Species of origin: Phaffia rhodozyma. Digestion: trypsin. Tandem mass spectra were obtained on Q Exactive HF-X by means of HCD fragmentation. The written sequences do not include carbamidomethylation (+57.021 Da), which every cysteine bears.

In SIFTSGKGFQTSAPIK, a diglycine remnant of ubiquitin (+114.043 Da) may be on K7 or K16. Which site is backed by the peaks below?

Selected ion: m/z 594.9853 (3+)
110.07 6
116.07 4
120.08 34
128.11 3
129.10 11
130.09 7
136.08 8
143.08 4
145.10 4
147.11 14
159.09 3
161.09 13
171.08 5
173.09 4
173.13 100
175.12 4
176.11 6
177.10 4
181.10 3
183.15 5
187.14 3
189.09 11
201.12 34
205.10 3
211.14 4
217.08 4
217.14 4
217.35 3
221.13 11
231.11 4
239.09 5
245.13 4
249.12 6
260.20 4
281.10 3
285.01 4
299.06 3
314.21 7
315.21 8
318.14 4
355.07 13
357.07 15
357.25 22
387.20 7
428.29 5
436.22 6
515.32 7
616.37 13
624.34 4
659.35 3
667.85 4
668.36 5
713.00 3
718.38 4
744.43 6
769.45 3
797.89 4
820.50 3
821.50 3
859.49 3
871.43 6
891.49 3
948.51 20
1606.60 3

The ion evidence from y1 at 147.11, y3 at 357.25 and y9 at 948.51 matches a modified K7 and not a modification on K16. The modification is located at K7, i.e. SIFTSGK[+114.0429]GFQTSAPIK.

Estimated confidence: secure, 99%
Annotation:
| m/z | ion |
|---|---|
| 120.08 | imm. F |
| 129.10 | y1-18 |
| 130.09 | y1-17 |
| 147.11 | y1 |
| 161.09 | internal TS-28 |
| 171.08 | internal TS-18 |
| 173.13 | a2 |
| 177.10 | internal GF-28 |
| 183.15 | internal PI-28 |
| 189.09 | internal TS |
| 201.12 | b2 |
| 205.10 | internal GF |
| 211.14 | internal PI |
| 221.13 | internal FT-28 |
| 231.11 | internal FT-18 |
| 249.12 | internal FT |
| 260.20 | y2 |
| 357.25 | y3 |
| 387.20 | internal SGK[+114.0429] |
| 428.29 | y4 |
| 515.32 | y5 |
| 616.37 | y6 |
| 624.34 | y11^2 |
| 667.85 | y12^2 |
| 668.36 | y12^2+i |
| 718.38 | y13^2 |
| 744.43 | y7 |
| 891.49 | y8 |
| 948.51 | y9 |